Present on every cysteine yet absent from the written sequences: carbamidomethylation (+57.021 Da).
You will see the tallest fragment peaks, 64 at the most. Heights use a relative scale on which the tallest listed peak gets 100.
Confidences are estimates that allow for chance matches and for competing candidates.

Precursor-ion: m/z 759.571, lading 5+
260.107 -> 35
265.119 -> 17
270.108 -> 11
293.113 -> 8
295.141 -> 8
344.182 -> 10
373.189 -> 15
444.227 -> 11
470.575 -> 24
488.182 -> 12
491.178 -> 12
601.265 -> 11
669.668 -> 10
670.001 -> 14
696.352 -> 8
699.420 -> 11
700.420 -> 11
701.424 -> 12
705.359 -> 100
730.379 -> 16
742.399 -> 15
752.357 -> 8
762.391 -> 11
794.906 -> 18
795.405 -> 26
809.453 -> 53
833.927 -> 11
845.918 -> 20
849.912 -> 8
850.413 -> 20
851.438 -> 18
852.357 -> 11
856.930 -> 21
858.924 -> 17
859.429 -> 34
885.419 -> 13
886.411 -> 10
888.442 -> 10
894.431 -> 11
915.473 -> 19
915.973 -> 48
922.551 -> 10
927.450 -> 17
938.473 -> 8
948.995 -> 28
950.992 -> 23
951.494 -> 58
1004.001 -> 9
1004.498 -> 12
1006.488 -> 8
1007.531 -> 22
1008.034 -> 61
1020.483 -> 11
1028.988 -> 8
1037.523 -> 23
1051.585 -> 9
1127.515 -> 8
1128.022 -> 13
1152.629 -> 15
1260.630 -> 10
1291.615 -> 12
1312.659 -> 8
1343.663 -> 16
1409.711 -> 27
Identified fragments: {"809.453": "y(7)", "1051.585": "y(9) +EL", "1152.629": "y(10) +T", "1312.659": "y(11) +C", "1409.711": "y(12) +P", "705.359": "y(12)^2", "470.575": "y(12)^3", "833.927": "y(15)^2 +GSL", "1004.001": "y(19)^2", "669.668": "y(19)^3", "293.113": "b(2) +EY", "894.431": "b(16)^2", "1028.988": "b(19)^2 +PDG", "696.352": "y(12)-H2O^2", "491.178": "b(4)-H2O", "849.912": "b(15)-H2O^2", "885.419": "b(16)-H2O^2", "1127.515": "b(22)-H2O^2", "1128.022": "b(22)-NH3^2", "265.119": "a(2)", "270.108": "internal PDG", "344.182": "internal TEL", "488.182": "internal PCTE", "601.265": "internal PCTEL", "670.001": "y(19)^3 isotope", "1004.498": "y(19)^2 isotope"}
Assignment: EYTDLEVSHKSEIANAPDGAGSLPCTELPHDLSLK
Estimated probability: 0.90
Modifications: only the fixed ones
Elemental formula: C163H257N43O59S
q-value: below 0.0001
Protein's organism: Homo sapiens

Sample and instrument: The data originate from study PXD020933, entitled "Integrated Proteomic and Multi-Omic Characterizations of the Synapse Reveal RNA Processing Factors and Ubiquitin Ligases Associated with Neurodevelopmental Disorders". Species in the dataset: Homo sapiens and Mus musculus. The sample: strain: hiPSC-derived induced neurons; material: induced neurons; time: 3 weeks; extract: postsynaptic density fraction. Enzyme: trypsin. Instrument used: Q Exactive. Fragmentation used: HCD.